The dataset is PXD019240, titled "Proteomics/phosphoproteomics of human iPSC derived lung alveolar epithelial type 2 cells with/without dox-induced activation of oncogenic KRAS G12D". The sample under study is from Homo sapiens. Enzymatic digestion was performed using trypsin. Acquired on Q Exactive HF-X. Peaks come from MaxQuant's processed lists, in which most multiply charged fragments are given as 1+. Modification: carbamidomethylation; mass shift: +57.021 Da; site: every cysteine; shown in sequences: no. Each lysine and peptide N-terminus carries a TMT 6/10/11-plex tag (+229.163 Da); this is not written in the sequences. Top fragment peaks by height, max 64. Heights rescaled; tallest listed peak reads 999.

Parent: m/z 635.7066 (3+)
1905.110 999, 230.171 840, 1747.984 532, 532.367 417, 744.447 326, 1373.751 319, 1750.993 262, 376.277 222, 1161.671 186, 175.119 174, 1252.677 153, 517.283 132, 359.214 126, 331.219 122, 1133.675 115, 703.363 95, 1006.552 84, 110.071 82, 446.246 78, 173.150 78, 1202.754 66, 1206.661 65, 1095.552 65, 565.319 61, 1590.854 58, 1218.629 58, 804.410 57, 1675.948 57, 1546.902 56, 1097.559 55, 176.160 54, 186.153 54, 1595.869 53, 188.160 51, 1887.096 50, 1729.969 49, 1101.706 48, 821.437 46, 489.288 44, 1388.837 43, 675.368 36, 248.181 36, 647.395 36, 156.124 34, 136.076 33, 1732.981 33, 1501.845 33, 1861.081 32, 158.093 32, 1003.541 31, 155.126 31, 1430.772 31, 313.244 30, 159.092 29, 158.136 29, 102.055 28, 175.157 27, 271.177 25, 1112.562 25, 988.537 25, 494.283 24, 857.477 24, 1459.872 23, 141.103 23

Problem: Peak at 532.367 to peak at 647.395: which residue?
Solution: The step is 115.028; aspartate (D) has residue mass 115.027 and matches it.

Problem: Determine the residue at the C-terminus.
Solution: Lysine, K.

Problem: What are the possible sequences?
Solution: ESAWTKPDGVK
Reliability: 99%
Alternatives: n/a

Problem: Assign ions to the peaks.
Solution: y1 376.277, y3 532.367, y4 647.395, y5 744.447, y6 1101.706, y7 1202.754, y8 1388.837, y9 1459.872, y10 1546.902, b1 359.214, b2 446.246, b3 517.283, b4 703.363, b5 804.410, b6 1161.671, b8 1373.751, b9 1430.772, a1 331.219, a3 489.288, a4 675.368, a6 1133.675, parent 1905.110, imm. E 102.055, imm. W 159.092, cleaved tag 230.171